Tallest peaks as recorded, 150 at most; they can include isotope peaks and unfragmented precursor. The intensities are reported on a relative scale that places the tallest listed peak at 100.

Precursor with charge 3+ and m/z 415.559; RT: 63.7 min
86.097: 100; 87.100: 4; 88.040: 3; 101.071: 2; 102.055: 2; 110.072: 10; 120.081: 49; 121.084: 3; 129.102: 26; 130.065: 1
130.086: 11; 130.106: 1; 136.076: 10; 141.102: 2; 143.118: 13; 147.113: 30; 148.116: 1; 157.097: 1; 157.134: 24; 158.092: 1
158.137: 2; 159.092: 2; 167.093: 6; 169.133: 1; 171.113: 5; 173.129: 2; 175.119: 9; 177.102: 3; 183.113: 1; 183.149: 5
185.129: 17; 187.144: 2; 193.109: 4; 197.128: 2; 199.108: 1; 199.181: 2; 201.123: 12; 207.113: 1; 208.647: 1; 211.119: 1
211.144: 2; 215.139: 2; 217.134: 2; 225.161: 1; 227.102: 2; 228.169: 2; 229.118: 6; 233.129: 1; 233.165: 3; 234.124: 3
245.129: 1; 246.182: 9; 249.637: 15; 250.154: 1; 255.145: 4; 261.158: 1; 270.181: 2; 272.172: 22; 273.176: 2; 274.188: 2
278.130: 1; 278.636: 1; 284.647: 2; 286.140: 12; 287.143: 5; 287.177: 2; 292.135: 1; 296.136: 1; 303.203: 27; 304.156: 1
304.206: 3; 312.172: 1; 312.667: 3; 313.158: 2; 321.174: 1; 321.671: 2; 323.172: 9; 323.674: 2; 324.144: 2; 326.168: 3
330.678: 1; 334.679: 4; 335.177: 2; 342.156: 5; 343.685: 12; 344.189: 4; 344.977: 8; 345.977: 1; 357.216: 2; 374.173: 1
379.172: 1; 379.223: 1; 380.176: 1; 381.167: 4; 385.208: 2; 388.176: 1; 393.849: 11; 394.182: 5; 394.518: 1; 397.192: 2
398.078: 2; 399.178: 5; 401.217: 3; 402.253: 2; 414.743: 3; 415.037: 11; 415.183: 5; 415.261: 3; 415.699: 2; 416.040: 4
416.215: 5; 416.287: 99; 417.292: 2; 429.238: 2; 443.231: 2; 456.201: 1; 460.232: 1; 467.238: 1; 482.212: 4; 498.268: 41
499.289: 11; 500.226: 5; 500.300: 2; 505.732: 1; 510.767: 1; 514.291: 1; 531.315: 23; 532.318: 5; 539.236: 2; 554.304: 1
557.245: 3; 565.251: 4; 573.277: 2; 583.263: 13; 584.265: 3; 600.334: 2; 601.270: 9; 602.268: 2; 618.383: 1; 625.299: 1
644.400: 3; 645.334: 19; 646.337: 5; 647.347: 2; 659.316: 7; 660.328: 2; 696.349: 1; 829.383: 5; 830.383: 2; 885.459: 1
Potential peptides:
- [Carbamidomethyl]-GFHTTIDIGVK	70%
Peak labels:
mz,ion
147.113,y1
246.182,y2
303.203,y3
208.647,y4^2+
531.315,y5
644.400,y6
399.178,b3
500.226,b4
601.270,b5
829.383,b7
129.102,y1-H2O
130.086,y1-NH3
228.169,y2-H2O
514.291,y5-NH3
381.167,b3-H2O
482.212,b4-H2O
583.263,b5-H2O
292.135,b5-H2O^2+
696.349,b6-H2O
234.124,a2
573.277,a5
143.118,internal IG-CO
157.097,internal GV
171.113,internal IG
187.144,internal TI-CO
197.128,internal TI-H2O
201.123,internal ID-CO
215.139,internal TI
229.118,internal ID
270.181,internal IGV
286.140,internal DIG
385.208,internal DIGV
86.097,imm. L/I
88.040,imm. D
110.072,imm. H
120.081,imm. F
87.100,imm. L/I iso1
121.084,imm. F iso1
130.106,y1-H2O iso1
148.116,y1 iso1
287.143,internal DIG iso1
304.206,y3 iso1
532.318,y5 iso1
584.265,b5-H2O iso1
602.268,b5 iso1
830.383,b7 iso1

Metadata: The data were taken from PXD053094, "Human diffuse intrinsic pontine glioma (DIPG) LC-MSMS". Sample source (organism): Homo sapiens. Sample conditions: material: anti-Flag immunoprecipitate from whole-cell lysate; extract: Flag affinity pull-down, SDS-PAGE gel bands. Proteolysis was carried out with trypsin. Instrument and fragmentation method: Q Exactive HF, HCD.